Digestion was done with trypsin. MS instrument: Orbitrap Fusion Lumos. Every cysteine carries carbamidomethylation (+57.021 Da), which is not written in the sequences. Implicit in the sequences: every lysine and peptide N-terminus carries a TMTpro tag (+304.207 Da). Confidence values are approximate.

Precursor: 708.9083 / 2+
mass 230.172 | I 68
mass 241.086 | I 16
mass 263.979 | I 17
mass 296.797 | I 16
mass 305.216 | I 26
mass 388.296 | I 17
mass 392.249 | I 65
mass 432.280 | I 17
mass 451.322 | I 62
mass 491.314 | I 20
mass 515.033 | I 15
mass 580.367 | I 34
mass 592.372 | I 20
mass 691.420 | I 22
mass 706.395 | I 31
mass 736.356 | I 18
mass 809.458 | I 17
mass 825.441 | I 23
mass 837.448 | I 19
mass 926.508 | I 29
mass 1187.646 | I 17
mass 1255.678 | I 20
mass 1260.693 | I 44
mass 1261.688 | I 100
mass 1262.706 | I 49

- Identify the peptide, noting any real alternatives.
  - SVTNMEK (very strong, 99%)

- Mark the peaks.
  392.249 b1, 451.322 y1, 580.367 y2, 706.395 b4, 926.508 y5, 305.216 intact tag, 825.441 y4, 592.372 b3, 491.314 b2, 837.448 b5, 809.458 a5

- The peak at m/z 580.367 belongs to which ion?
  The peak at m/z 580.367 is y2: the last 2 residues (EK), charge 1+.